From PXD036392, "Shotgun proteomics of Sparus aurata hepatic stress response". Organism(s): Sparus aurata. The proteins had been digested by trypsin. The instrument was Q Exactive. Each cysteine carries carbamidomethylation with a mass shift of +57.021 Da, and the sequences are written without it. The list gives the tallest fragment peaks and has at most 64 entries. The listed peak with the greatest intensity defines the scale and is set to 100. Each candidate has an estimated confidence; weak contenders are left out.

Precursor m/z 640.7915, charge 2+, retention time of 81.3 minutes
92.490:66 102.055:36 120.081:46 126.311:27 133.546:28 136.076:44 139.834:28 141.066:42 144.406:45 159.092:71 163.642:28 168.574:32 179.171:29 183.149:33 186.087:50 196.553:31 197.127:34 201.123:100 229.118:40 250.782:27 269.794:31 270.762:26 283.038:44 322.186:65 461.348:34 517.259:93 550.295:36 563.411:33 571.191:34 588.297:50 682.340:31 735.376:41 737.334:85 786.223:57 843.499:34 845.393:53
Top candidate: DIDWYAPSGEK
Assignment confidence: 90%
Lower-ranked matches: none in contention
Calculated monoisotopic mass: 1279.5721 Da; Mass error: -2.8 ppm; Cleavages seen: 3 of 10; From protein: Neural cell adhesion molecule 1a (NCAM1, A0A671VUH6); Residues: 73-83; Protein's organism: Sparus aurata
Explained peaks: y5 at 517.26 | y6 at 588.30 | b2 at 229.12 | a2 at 201.12 | imm E at 102.06 | imm Y at 136.08 | imm W at 159.09